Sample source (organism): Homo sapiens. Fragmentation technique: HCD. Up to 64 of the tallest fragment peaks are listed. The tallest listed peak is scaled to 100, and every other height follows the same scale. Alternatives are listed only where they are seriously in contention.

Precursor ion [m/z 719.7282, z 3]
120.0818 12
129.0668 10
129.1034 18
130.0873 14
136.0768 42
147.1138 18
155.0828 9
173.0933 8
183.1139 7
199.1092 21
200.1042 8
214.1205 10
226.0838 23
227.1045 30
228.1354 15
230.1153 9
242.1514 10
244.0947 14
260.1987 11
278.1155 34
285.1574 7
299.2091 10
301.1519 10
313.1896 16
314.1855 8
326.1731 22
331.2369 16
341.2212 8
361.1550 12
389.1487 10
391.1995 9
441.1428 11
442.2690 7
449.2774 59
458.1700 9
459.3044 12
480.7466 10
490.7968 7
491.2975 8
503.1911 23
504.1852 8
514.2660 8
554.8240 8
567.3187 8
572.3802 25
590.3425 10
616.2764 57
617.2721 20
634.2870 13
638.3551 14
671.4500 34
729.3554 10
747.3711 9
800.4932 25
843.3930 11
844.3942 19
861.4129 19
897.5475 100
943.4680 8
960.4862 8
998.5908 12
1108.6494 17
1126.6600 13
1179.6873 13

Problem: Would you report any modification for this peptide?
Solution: No, nothing to report.

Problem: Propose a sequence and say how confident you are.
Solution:
#1 ENYNLLGGVAGATPEVLQALK, probability 99%

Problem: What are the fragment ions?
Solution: [(129.0668, "int. AG"), (129.1034, "y1-18"), (130.0873, "y1-17"), (136.0768, "Imm-Y"), (147.1138, "y1"), (155.0828, "int. AT-18"), (173.0933, "int. AT"), (199.1092, "int. TP"), (200.1042, "int. QA"), (214.1205, "int. GGV"), (226.0838, "b2-18"), (227.1045, "int. PE"), (228.1354, "int. NL"), (230.1153, "int. GAT"), (242.1514, "int. LQ"), (244.0947, "b2"), (260.1987, "y2"), (278.1155, "int. NY"), (285.1574, "int. GGVA"), (301.1519, "int. AGAT"), (313.1896, "int. LQA"), (326.1731, "int. PEV"), (331.2369, "y3"), (341.2212, "int. NLL"), (389.1487, "b3-18"), (391.1995, "int. YNL"), (442.2690, "y4-17"), (449.2774, "y8(2+)"), (490.7968, "y9-18(2+)"), (491.2975, "y9-18(2+) 13C"), (503.1911, "b4-18"), (554.8240, "y11-18(2+)"), (567.3187, "int. PEVLQ"), (572.3802, "y5"), (590.3425, "y12-18(2+)"), (616.2764, "b5-18"), (634.2870, "b5"), (638.3551, "int. PEVLQA"), (671.4500, "y6"), (729.3554, "b6-18"), (747.3711, "b6"), (800.4932, "y7"), (844.3942, "b8-17"), (861.4129, "b8"), (897.5475, "y8"), (960.4862, "b9"), (998.5908, "y9"), (1108.6494, "y11-18"), (1126.6600, "y11"), (1179.6873, "y12-18")]

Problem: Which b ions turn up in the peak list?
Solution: b2, b5, b6, b8 and b9.

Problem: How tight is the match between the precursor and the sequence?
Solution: The theoretical value, m/z 719.7232, yields a relative error of +7.0 ppm.

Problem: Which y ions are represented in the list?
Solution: y1, y2, y3, y5, y6, y7, y8, y9 and y11.

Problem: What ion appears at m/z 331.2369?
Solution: m/z 331.2369 is y3: the last 3 residues (ALK), charge 1+.